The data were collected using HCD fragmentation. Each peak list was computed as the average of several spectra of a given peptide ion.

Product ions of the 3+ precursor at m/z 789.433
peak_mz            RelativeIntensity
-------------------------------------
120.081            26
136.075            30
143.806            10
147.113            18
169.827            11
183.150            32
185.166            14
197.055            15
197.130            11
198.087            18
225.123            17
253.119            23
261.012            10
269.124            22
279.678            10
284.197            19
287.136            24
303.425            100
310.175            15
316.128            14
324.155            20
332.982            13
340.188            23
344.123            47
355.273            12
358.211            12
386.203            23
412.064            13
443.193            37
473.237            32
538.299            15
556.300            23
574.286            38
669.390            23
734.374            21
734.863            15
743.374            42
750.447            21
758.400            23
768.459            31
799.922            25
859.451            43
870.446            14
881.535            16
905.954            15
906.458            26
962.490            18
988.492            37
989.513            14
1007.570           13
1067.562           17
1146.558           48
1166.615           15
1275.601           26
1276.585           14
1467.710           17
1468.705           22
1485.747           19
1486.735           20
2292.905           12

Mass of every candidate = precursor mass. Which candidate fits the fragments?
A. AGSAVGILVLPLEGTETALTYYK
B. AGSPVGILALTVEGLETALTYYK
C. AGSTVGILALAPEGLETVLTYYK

A, i.e. AGSAVGILVLPLEGTETALTYYK. Matching b and y ions: 18 for A, 7 for B and 4 for C.

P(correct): 99%
Assignments:
- 136.075: immonium Y
- 147.113: y1+
- 198.087: b3-H2O+
- 269.124: b4-H2O+
- 284.197: internal GIL
- 287.136: b4+
- 310.175: y2+
- 340.188: internal PLE
- 358.211: a5+
- 386.203: b5+
- 473.237: y3+
- 538.299: b7-H2O+
- 556.300: b7+
- 574.286: y4+
- 669.390: b8+
- 734.374: y13-H2O++
- 734.863: y13-NH3++
- 743.374: y13++
- 750.447: b9-H2O+
- 758.400: y6+
- 768.459: b9+
- 799.922: y14++
- 859.451: y7+
- 881.535: b10+
- 988.492: y8+
- 1067.562: y20-NH3++
- 1146.558: y10+
- 1275.601: y11+
- 1276.585: y11+ isotope
- 1467.710: y13-H2O+
- 1468.705: y13-NH3+
- 1485.747: y13+
- 1486.735: y13+ isotope